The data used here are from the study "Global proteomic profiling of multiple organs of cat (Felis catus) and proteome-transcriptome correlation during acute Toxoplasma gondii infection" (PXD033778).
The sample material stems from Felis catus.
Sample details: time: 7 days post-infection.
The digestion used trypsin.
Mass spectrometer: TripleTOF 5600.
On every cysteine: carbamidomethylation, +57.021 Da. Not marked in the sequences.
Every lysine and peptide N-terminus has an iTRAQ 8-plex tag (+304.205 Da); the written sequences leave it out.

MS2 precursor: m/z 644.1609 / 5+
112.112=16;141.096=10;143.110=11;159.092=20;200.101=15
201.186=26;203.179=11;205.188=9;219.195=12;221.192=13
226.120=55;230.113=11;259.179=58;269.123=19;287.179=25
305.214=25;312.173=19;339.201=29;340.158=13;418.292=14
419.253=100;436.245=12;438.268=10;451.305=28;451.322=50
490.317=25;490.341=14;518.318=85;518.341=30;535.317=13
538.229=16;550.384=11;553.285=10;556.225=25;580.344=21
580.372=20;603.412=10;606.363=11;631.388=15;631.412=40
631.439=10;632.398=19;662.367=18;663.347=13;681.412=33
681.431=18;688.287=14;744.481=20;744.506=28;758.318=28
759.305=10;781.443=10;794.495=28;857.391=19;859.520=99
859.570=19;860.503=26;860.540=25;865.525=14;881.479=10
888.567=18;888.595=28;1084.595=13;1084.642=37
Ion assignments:
451.322	y1
580.372	y2
681.412	y3
794.495	y4
865.525	y5
419.253	b1
518.318	b2
631.412	b3
744.481	b4
859.520	b5
1084.642	b7
603.412	a3
269.123	int(PGGG)
339.201	int(PQL)
305.214	tag ion
Leading candidate: NVLLDPQLVPGGGASEMAVAQALTEK (90%)
Chemical formula: C127[13C]14H238N36[15N]2O44S
Monoisotopic mass: 3215.7685 Da
Share of listed intensity explained: 40%
Backbone bonds with an ion: 11 of 25
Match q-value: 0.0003
Organism: Felis catus